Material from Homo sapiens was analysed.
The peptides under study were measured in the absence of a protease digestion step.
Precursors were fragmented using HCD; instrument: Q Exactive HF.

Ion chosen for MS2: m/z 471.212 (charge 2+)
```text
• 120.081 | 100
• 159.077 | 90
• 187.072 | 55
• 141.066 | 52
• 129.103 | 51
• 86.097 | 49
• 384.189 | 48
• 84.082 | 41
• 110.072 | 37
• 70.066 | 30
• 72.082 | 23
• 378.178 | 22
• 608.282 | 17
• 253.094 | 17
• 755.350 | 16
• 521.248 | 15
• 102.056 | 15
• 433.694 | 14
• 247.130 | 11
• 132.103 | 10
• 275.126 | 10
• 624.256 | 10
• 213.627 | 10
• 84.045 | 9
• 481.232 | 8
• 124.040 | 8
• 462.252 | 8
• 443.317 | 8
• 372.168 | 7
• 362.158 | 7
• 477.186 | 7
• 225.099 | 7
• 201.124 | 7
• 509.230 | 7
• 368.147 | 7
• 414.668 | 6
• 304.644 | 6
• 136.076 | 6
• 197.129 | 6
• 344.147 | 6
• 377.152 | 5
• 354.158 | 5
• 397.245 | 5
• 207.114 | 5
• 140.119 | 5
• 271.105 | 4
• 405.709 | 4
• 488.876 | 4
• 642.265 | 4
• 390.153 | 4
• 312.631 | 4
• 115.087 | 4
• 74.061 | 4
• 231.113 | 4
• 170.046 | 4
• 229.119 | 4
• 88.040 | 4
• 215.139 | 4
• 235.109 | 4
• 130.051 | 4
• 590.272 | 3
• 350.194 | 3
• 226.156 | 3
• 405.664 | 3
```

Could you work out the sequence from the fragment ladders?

The precursor is at m/z 471.212, its charge is 2+, and its neutral mass is 940.409 Da.

y series | from C-terminus | start H2O + H+ (19.018):
y1 132.103: +113.085 = L/I
y2 247.130: +115.027 = D
y3 384.189: +137.059 = H
y4 521.248: +137.059 = H
y5 608.282: +87.034 = S
y6 755.350: +147.068 = F
What remains between the final y ion and the whole peptide (MH+)? 186.07 = a mass that would fit W, or A + D, or E + G

Combined: {186.07}FSHHDL. These steps give only the mass of each gap. I and L are not distinguished.

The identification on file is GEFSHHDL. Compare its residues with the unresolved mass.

186.07 = GE (calculated 186.064)
The peptide's calculated mass is 940.404 Da.

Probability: 99%
Peak identities: {"imm. E-H2O": 84.045, "imm. L/I": 86.097, "imm. D": 88.040, "imm. E": 102.056, "imm. H": 110.072, "imm. F": 120.081, "y_1": 132.103, "a_2": 159.077, "b_2": 187.072, "internal FS-CO": 207.114, "internal SH": 225.099, "y_2-H2O": 229.119, "internal FS": 235.109, "y_2": 247.130, "internal HD": 253.094, "internal HH": 275.126, "y_5^2": 304.644, "internal SHH-H2O": 344.147, "internal FSH-H2O": 354.158, "internal SHH": 362.158, "internal FSH": 372.168, "y_6^2": 378.178, "y_3": 384.189, "internal HHD": 390.153, "b_7^2": 405.664, "y_7-H2O^2": 433.694, "internal SHHD": 477.186, "internal FSHH": 509.230, "y_4": 521.248, "y_5-H2O": 590.272, "y_5": 608.282, "y_6": 755.350}